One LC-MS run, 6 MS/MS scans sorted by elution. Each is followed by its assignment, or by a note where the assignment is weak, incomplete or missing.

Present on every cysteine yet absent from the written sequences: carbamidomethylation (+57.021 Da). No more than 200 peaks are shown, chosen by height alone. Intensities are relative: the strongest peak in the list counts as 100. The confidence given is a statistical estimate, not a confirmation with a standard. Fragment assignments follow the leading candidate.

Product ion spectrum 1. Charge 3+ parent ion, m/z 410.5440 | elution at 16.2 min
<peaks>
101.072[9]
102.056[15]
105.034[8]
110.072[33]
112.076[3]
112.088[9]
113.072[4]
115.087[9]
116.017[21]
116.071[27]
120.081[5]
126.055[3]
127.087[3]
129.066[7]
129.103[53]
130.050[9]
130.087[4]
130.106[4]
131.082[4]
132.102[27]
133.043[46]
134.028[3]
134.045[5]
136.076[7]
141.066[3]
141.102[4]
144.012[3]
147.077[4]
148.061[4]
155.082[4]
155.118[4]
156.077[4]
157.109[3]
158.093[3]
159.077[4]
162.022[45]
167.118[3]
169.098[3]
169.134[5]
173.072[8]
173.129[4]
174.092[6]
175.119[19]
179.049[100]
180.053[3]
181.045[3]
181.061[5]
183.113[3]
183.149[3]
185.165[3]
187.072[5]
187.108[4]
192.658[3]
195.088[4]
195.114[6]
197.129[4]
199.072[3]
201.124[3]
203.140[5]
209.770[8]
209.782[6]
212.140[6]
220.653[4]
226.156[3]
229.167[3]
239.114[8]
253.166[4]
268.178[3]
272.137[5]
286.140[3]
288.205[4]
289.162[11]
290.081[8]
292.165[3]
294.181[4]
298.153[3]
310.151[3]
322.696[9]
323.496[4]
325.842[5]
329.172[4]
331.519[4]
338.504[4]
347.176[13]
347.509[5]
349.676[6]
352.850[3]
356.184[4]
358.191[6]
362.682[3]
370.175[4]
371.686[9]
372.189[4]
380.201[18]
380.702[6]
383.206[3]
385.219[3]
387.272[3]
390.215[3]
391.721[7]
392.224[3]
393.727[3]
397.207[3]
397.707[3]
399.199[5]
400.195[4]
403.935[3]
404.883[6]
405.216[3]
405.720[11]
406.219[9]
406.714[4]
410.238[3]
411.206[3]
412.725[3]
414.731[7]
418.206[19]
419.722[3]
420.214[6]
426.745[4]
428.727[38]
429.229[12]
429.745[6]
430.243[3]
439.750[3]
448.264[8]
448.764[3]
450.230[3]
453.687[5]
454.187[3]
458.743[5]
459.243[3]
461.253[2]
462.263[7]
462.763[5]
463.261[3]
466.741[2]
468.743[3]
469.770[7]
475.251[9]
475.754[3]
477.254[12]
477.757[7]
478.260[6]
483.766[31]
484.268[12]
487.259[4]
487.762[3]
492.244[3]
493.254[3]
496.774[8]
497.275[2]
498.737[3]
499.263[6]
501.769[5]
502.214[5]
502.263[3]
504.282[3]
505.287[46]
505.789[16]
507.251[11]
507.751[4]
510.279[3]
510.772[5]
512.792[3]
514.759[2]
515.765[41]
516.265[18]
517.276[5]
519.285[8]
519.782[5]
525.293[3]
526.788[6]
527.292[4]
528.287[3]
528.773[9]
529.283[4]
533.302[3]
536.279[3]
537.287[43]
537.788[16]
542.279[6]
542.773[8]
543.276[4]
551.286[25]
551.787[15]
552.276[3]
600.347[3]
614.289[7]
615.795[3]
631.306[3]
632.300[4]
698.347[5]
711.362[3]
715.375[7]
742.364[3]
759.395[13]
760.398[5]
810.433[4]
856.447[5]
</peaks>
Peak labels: 101.072 [imm Q] | 102.056 [imm E] | 110.072 [imm H] | 129.103 [b2++] | 133.043 [imm C(cam)] | 134.045 [imm C(cam) M+1] | 179.049 [y1] | 180.053 [y1 M+1] | 286.140 [int(GEV)] | 290.081 [y2-NH3] | 347.176 [b6-H2O++] | 356.184 [b6++] | 397.207 [b7-NH3++] | 397.707 [b7-NH3++ M+1] | 405.720 [b7++] | 406.219 [b7++ M+1] | 462.263 [b8++] | 462.763 [b8++ M+1] | 463.261 [b8++ M+2] | 525.293 [b4] | 711.362 [b6] | 810.433 [b7]
Ranking:
- KKMHGEVLQC	50%

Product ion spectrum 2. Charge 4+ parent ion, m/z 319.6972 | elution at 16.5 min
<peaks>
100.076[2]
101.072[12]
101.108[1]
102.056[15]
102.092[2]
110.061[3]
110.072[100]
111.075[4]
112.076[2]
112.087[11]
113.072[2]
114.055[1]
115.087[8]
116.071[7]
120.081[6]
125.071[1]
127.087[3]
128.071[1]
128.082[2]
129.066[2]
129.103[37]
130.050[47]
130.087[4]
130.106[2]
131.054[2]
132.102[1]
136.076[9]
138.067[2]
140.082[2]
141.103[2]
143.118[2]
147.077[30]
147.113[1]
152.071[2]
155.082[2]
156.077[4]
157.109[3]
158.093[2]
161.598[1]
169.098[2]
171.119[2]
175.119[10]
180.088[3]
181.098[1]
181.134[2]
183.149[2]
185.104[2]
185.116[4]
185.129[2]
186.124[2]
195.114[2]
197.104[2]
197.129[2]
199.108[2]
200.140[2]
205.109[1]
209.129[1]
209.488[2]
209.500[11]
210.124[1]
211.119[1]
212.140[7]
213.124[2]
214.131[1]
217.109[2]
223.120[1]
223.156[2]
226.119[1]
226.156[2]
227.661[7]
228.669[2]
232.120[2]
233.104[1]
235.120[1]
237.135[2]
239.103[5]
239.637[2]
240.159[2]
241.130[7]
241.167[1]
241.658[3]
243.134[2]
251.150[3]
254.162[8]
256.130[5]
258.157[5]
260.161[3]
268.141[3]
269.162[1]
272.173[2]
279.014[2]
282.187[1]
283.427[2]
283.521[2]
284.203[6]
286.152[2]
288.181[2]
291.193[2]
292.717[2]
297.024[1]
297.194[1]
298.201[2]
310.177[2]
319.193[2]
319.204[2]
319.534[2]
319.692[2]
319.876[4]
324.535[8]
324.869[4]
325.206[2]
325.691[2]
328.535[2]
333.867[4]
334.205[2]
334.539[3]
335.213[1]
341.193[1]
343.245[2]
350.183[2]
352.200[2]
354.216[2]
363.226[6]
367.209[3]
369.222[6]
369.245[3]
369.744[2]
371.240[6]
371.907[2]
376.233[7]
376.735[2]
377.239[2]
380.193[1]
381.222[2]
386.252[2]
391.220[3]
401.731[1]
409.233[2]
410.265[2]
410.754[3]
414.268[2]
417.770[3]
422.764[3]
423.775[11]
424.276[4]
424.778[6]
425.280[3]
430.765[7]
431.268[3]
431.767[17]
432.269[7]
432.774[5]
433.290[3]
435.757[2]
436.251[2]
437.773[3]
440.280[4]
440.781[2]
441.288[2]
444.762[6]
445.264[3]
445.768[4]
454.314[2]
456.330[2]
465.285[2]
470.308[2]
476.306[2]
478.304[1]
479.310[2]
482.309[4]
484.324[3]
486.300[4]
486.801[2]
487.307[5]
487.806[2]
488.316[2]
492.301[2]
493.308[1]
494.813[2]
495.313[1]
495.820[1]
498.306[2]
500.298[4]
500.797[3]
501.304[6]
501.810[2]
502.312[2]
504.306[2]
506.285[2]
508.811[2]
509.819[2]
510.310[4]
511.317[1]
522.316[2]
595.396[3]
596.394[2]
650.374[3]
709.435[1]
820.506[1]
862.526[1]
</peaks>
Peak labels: no assignments
Ranking: unassigned

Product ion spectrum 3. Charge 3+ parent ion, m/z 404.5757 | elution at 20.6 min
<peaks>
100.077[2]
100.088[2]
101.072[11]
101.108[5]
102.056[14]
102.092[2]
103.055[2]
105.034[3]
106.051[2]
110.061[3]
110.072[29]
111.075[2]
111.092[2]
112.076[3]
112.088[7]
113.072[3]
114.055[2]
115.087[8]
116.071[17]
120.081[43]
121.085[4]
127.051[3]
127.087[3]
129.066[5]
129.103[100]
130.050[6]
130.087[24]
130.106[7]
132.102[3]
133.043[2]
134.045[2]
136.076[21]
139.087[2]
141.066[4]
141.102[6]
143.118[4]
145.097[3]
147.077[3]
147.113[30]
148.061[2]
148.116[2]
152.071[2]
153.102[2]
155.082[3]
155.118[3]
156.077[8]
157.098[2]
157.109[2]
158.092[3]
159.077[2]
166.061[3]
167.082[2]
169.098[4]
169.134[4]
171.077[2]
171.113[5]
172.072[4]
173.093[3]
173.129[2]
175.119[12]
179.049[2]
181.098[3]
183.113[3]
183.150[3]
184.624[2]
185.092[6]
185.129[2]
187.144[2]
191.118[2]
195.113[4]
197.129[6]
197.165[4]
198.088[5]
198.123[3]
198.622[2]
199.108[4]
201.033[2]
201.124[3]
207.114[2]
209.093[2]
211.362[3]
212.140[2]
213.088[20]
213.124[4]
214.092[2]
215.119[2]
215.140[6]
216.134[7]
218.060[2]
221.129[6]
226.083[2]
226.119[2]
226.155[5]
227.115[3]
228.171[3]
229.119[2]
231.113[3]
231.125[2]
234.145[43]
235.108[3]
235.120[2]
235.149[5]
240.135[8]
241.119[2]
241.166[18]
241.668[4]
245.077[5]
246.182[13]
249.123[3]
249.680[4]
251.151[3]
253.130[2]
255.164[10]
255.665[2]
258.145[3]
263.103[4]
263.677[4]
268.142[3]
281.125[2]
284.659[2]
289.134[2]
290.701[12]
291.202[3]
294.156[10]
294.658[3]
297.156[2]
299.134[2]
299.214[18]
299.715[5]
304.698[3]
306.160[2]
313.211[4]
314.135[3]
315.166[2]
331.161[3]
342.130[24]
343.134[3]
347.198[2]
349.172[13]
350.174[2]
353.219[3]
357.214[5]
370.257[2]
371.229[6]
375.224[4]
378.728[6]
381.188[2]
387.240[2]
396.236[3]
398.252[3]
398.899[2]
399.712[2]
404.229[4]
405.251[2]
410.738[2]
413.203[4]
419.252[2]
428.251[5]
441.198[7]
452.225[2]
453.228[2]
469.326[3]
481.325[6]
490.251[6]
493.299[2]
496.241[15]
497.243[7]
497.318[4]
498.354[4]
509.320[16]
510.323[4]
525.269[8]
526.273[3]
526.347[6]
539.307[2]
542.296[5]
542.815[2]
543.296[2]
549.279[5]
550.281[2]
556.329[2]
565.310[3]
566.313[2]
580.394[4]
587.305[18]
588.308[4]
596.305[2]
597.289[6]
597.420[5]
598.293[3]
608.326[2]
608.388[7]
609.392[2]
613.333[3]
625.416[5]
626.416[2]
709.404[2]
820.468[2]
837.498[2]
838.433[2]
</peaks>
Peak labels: 101.108 [a1] | 102.056 [imm E] | 112.088 [imm R-NH3] | 129.103 [y1-H2O] | 130.087 [y1-NH3] | 130.106 [y1-H2O M+1] | 147.113 [y1] | 148.116 [y1 M+1] | 169.098 [b2-NH3] | 198.622 [b4-NH3++] | 228.171 [y2-H2O] | 246.182 [y2] | 255.164 [b5-NH3++] | 255.665 [b5-NH3++ M+1] | 263.677 [b5++] | 294.156 [y5++] | 294.658 [y5++ M+1] | 304.698 [b6-NH3++] | 313.211 [b6++] | 342.130 [int(PDE)] | 343.134 [int(PDE) M+1] | 357.214 [y3-H2O] | 375.224 [y3] | 396.236 [b4-NH3] | 398.252 [int(GRAL)] | 398.899 [precursor-NH3+++] | 410.738 [b8-NH3++] | 419.252 [b8++] | 441.198 [int(VPDE)] | 490.251 [y4] | 498.354 [a5] | 509.320 [b5-NH3] | 510.323 [b5-NH3 M+1] | 526.347 [b5] | 587.305 [y5] | 588.308 [y5 M+1] | 597.420 [a6] | 608.388 [b6-NH3] | 609.392 [b6-NH3 M+1] | 625.416 [b6] | 626.416 [b6 M+1] | 820.468 [b8-NH3] | 837.498 [b8]
Ranking:
- KGRALVPDEVK	99%
Elemental formula: C53H94N16O16 | Intensity explained: 35%
Probable second peptide in the scan: KEIGNATFDSK (3+), giving 234.145 [y2] | 258.145 [b2] | 349.172 [y3] | 371.229 [b3] | 428.251 [b4] | 496.241 [y4] | 542.296 [b5] | 597.289 [y5] | 613.333 [b6]

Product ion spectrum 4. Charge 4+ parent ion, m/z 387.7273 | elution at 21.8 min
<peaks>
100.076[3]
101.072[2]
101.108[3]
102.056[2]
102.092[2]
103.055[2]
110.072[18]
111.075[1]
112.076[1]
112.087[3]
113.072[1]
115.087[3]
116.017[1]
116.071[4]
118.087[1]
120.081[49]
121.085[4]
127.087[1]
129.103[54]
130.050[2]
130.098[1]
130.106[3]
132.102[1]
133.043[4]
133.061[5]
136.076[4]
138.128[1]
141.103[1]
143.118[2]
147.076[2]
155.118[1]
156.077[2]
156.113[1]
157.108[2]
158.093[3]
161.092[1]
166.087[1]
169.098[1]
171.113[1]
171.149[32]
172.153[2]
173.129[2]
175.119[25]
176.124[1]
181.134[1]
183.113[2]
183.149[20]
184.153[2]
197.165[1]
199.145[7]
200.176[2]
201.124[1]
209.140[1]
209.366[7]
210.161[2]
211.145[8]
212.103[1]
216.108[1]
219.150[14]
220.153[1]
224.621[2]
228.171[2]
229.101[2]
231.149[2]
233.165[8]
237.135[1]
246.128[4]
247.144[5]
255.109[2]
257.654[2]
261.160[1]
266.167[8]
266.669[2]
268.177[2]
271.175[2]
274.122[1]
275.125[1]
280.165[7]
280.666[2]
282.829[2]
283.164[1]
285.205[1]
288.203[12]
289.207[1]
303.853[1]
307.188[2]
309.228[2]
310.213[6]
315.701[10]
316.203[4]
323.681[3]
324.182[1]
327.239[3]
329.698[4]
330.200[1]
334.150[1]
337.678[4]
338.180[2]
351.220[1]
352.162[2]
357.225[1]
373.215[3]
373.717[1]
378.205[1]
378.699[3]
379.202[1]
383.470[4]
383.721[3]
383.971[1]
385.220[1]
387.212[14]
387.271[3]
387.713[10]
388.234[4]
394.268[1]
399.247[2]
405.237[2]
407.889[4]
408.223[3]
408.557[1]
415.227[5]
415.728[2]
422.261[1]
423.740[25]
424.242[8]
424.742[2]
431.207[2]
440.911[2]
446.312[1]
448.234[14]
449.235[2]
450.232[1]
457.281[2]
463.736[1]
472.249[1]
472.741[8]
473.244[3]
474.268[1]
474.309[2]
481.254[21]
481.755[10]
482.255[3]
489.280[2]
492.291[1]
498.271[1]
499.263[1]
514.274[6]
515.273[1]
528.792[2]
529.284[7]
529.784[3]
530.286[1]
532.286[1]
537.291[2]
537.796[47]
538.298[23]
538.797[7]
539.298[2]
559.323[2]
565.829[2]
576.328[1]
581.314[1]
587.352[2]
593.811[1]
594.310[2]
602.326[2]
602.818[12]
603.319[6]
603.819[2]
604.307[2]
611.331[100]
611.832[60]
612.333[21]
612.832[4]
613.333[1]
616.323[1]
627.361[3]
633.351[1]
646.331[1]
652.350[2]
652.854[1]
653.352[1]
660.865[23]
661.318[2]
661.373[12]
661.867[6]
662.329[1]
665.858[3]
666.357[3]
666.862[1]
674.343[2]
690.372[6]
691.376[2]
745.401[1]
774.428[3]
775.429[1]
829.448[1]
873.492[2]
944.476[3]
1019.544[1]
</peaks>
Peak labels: 101.108 [a1] | 112.087 [imm R-NH3] | 120.081 [imm F] | 121.085 [imm F M+1] | 133.043 [imm C(cam)] | 155.118 [b3-H2O++] | 157.108 [y1-H2O] | 158.093 [y1-NH3] | 171.149 [int(VV-CO)] | 172.153 [int(VV-CO) M+1] | 175.119 [y1] | 176.124 [y1 M+1] | 199.145 [int(VV)] | 200.176 [a2] | 210.161 [b2-H2O] | 211.145 [b2-NH3] | 216.108 [y3-NH3++] | 219.150 [int(VF-CO)] | 220.153 [int(VF-CO) M+1] | 224.621 [y3++] | 228.171 [b2] | 233.165 [int(FI-CO)] | 246.128 [int(CI-CO)] | 247.144 [int(VF)] | 261.160 [int(FI)] | 271.175 [y2-NH3] | 274.122 [int(CI)] | 282.829 [y7+++] | 283.164 [y7+++ M+1] | 288.203 [y2] | 289.207 [y2 M+1] | 309.228 [b3-H2O] | 310.213 [b3-NH3] | 327.239 [b3] | 383.470 [precursor-NH3++++] | 383.721 [precursor-NH3++++ M+1] | 383.971 [precursor-NH3++++ M+2] | 385.220 [int(IDR)] | 399.247 [int(RGGK)] | 407.889 [y10+++] | 408.223 [y10+++ M+1] | 408.557 [y10+++ M+2] | 415.227 [y7-NH3++] | 415.728 [y7-NH3++ M+1] | 423.740 [y7++] | 424.242 [y7++ M+1] | 424.742 [y7++ M+2] | 431.207 [y3-NH3] | 440.911 [y11+++] | 446.312 [a4] | 448.234 [y3] | 449.235 [y3 M+1] | 457.281 [b4-NH3] | 472.249 [y8-H2O++] | 472.741 [y8-NH3++] | 473.244 [y8-NH3++ M+1] | 474.309 [b4] | 481.254 [y8++] | 481.755 [y8++ M+1] | 482.255 [y8++ M+2] | 528.792 [y9-H2O++] | 529.284 [y9-NH3++] | 529.784 [y9-NH3++ M+1] | 530.286 [y9-NH3++ M+2] | 532.286 [int(FIDR)] | 537.796 [y9++] | 538.298 [y9++ M+1] | 538.797 [y9++ M+2] | 539.298 [y9++ M+3] | 576.328 [y4] | 602.326 [y10-H2O++] | 602.818 [y10-NH3++] | 603.319 [y10-NH3++ M+1] | 603.819 [y10-NH3++ M+2] | 611.331 [y10++] | 611.832 [y10++ M+1] | 612.333 [y10++ M+2] | 612.832 [y10++ M+3] | 616.323 [y5-NH3] | 633.351 [y5] | 652.350 [y11-NH3++] | 652.854 [y11-NH3++ M+1] | 653.352 [y11-NH3++ M+2] | 660.865 [y11++] | 690.372 [y6] | 691.376 [y6 M+1] | 829.448 [y7-NH3] | 944.476 [y8-NH3]
Ranking:
- KVVFIDRGGKCIR	98%
Elemental formula: C68H118N22O17S | Intensity explained: 66%

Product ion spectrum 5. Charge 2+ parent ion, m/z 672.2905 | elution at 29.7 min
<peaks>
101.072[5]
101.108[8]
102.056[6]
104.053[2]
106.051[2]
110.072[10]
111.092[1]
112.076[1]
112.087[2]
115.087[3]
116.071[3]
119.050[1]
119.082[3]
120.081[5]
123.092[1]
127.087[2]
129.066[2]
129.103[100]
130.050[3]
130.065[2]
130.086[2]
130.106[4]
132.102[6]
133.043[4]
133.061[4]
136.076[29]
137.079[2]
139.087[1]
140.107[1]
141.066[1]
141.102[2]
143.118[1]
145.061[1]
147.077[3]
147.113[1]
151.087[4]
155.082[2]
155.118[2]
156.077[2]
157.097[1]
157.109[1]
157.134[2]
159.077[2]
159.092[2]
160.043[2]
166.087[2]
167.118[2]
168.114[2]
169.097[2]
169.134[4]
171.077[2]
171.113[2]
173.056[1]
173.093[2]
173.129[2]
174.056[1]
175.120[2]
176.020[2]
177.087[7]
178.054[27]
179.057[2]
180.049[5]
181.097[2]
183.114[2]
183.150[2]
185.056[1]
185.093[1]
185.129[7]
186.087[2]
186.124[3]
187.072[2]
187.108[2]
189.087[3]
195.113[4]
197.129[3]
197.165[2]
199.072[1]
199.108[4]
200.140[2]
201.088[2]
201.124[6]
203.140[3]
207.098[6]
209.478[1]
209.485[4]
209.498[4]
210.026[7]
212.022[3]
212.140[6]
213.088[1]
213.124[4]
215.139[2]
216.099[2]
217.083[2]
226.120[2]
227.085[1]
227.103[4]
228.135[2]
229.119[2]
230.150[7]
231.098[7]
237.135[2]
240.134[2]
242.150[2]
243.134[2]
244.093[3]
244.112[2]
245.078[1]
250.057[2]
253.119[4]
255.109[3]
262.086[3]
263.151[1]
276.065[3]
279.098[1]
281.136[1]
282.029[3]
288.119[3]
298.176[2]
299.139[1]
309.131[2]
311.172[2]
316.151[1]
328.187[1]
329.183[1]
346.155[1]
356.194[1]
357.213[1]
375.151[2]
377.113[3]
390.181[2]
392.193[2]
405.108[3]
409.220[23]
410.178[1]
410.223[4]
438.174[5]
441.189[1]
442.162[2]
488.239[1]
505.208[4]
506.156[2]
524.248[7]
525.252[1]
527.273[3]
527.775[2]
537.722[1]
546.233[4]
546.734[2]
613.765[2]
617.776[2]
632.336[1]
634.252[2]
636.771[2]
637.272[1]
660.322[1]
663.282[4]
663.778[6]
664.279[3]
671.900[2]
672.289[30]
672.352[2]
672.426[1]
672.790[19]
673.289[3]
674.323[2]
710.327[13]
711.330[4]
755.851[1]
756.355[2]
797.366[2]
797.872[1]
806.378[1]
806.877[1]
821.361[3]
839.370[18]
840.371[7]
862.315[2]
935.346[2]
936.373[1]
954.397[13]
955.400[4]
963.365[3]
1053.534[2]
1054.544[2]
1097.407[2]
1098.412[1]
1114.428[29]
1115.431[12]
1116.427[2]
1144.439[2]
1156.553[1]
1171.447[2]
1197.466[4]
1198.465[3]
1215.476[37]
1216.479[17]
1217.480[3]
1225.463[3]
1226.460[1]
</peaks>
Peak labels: no assignments
Ranking: none found

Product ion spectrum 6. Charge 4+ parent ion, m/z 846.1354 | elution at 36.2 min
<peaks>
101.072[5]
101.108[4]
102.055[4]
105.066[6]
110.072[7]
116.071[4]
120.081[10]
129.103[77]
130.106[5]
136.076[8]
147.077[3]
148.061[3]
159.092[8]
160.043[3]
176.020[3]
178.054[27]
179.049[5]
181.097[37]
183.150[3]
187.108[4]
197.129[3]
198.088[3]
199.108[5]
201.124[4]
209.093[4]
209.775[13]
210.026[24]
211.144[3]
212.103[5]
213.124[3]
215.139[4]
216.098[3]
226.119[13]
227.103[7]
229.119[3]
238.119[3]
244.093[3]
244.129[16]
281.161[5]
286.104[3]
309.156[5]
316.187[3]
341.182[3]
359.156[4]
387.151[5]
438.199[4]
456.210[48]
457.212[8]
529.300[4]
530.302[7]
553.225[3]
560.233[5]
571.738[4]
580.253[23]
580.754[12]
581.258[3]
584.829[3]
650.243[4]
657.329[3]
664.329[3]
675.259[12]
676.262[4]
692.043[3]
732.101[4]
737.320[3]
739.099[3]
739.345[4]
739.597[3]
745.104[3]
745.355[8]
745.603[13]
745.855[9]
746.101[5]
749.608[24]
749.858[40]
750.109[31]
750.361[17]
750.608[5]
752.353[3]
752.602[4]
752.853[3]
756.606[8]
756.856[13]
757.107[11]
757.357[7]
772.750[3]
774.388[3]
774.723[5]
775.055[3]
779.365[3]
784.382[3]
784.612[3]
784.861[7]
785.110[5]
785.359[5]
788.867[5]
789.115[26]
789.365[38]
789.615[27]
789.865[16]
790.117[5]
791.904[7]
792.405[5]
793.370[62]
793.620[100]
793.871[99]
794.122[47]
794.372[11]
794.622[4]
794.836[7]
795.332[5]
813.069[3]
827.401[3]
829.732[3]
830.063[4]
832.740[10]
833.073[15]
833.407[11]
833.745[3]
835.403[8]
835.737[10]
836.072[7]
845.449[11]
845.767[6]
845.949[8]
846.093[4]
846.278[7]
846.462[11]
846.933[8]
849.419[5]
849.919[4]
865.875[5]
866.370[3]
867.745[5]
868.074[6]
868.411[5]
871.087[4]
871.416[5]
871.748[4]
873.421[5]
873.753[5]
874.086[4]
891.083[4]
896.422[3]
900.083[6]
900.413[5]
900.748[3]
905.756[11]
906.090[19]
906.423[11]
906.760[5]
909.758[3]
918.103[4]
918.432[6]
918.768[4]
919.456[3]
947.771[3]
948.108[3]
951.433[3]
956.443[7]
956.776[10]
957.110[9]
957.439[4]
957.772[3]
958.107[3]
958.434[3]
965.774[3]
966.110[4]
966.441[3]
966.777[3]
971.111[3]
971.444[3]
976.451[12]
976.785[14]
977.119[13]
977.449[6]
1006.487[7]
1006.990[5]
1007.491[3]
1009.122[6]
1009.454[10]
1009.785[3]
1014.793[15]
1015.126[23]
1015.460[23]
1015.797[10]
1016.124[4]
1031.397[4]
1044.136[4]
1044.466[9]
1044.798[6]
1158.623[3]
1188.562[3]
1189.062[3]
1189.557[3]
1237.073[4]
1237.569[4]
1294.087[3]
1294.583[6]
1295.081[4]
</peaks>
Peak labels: no assignments
Ranking: none found

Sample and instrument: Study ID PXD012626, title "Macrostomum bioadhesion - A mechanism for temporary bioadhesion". Sample from Macrostomum lignano. Experimental condition: strain: DV1; material: tail tissue; extract: deglycosylated. Proteolysis was carried out with Lys-N. Acquisition: HCD on Q Exactive.